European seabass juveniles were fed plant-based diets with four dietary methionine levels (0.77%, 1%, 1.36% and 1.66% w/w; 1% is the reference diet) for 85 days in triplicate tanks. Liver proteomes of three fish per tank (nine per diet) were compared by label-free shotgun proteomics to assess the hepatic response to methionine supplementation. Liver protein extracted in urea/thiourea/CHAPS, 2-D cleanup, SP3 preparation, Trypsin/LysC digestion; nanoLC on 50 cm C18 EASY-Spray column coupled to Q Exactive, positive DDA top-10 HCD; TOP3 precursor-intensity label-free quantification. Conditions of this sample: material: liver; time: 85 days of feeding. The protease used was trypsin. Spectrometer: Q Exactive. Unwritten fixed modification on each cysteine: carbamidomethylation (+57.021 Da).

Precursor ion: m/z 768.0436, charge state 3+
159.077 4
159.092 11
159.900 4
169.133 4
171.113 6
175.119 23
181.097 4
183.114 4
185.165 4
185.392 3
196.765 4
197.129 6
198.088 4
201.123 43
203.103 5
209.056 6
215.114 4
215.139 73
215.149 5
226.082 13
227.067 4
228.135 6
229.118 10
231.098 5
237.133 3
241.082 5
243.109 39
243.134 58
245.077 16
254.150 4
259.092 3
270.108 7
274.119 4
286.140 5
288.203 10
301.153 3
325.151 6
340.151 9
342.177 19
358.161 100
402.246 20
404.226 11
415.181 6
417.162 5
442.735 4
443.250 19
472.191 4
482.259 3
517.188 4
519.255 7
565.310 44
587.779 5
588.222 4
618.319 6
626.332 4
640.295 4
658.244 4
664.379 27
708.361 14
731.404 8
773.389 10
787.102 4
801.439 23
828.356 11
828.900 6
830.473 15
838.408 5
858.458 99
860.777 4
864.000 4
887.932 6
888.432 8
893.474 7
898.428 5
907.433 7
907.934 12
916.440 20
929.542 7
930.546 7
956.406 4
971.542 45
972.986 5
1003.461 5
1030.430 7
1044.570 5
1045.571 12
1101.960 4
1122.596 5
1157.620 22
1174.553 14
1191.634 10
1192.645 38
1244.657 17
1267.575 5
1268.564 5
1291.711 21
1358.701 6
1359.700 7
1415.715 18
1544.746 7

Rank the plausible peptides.
LEDIGTEEGNSWLGHVYNLR
Certainty: 99%

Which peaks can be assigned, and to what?
internal-GT (159.077), Imm-W (159.092), internal-IG (171.113), y1+ (175.119), internal-DI-CO (201.123), internal-TE-CO (203.103), a2+ (215.139), internal-ED-H2O (227.067), internal-NL (228.135), internal-DI (229.118), internal-TE (231.098), internal-HV (237.133), internal-EE-H2O (241.082), b2+ (243.134), internal-ED (245.077), internal-EE (259.092), internal-SW (274.119), internal-DIG (286.140), y2+ (288.203), b3-H2O+ (340.151), b3+ (358.161), y3+ (402.246), internal-EDIG (415.181), internal-GTEE (417.162), y4+ (565.310), y5+ (664.379), y12++ (708.361), y6+ (801.439), y14-NH3++ (828.900), y7+ (858.458), y15++ (887.932), y15++ iso1 (888.432), y16-H2O++ (907.433), y16-NH3++ (907.934), y16++ (916.440), y8+ (971.542), y17++ (972.986), y9+ (1157.620), y10+ (1244.657), y11+ (1358.701), y11+ iso1 (1359.700), y12+ (1415.715)

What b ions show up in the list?
b2 and b3.

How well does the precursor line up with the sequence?
The deviation from the calculated m/z of 768.0415 is +2.8 ppm.

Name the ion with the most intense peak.
Ion: b3+. m/z: 358.161. Corresponds to the first 3 residues (LED), charge 1+.